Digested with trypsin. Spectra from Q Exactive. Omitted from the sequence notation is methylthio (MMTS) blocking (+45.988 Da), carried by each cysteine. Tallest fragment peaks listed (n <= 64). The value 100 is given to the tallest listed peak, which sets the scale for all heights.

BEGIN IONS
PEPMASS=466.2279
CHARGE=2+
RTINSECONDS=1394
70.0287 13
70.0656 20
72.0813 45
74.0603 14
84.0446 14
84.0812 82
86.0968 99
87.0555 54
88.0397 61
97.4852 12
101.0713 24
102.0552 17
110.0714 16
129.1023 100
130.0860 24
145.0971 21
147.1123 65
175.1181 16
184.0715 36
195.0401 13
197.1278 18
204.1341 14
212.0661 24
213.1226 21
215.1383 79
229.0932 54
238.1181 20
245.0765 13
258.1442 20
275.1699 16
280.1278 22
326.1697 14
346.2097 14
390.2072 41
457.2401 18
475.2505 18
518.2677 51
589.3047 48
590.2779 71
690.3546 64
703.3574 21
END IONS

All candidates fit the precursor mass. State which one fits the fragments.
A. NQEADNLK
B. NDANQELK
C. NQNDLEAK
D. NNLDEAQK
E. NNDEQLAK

Answer: D

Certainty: 0.99
Annotated peaks: 84.0446 = imm. E-H2O, 84.0812 = imm. K-NH3, 86.0968 = imm. L/I, 87.0555 = a1+, 88.0397 = imm. D, 101.0713 = imm. Q, 102.0552 = imm. E, 129.1023 = y1-H2O+, 130.0860 = y1-NH3+, 147.1123 = y1+, 212.0661 = b2-NH3+, 229.0932 = b2+, 258.1442 = y2-NH3+, 275.1699 = y2+, 346.2097 = y3+, 457.2401 = y4-H2O+, 475.2505 = y4+, 590.2779 = y5+, 703.3574 = y6+